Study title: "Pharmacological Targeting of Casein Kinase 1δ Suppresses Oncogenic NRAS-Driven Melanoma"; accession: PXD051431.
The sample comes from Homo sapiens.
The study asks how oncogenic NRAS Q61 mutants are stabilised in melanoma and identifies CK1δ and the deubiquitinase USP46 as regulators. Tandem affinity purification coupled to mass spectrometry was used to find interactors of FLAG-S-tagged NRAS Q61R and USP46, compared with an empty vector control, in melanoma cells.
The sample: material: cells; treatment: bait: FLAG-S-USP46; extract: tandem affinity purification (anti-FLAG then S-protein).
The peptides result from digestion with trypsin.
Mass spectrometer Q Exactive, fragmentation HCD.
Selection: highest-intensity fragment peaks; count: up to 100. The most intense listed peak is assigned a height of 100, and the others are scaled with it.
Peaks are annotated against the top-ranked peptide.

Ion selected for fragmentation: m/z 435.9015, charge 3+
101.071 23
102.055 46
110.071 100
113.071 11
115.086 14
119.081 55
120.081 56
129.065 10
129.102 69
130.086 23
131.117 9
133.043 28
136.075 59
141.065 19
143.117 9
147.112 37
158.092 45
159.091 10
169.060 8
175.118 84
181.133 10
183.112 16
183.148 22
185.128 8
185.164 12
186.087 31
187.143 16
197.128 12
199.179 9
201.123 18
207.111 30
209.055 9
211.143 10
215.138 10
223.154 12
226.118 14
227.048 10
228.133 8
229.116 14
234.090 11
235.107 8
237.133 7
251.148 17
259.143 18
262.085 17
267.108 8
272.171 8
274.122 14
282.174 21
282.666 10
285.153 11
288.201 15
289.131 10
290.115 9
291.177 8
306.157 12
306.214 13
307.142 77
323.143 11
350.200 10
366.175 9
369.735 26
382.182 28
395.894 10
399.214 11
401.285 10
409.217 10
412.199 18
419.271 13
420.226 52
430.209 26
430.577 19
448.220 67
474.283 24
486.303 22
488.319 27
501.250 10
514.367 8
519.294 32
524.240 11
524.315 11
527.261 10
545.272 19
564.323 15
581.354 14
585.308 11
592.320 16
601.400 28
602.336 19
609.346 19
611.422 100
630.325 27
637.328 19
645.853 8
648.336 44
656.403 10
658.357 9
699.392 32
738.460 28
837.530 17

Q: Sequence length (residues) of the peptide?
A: Peptide length = 11 residues.

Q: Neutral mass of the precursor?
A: Computed: 1304.683 Da. Method: (m/z − 1.00728) × 3.

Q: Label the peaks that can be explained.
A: 147.112 = y1+ +K, 307.142 = y2+ +C(cam), 420.226 = y3+ +L, 519.294 = y4+ +V, 648.336 = y5+ +E, 448.220 = b4+, 545.272 = b5+ +P, 658.357 = b6+ +I, 129.102 = y1-H2O+, 130.086 = y1-NH3+, 289.131 = y2-H2O+, 290.115 = y2-NH3+, 630.325 = y5-H2O+, 430.209 = b4-H2O+, 527.261 = b5-H2O+, 102.055 = imm E, 133.043 = imm C(cam)

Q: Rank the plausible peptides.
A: KMSTPIEVLC(cam)K
Conf.: very high, 99%
Other candidates: -
Further peaks fit a co-eluting peptide: NAGQVVHLTLVR/3 at m/z 436.26, with 175.118 = y1+, 186.087 = b2+, 488.319 = y4+, 601.400 = y5+, 738.460 = y6+, 837.530 = y7+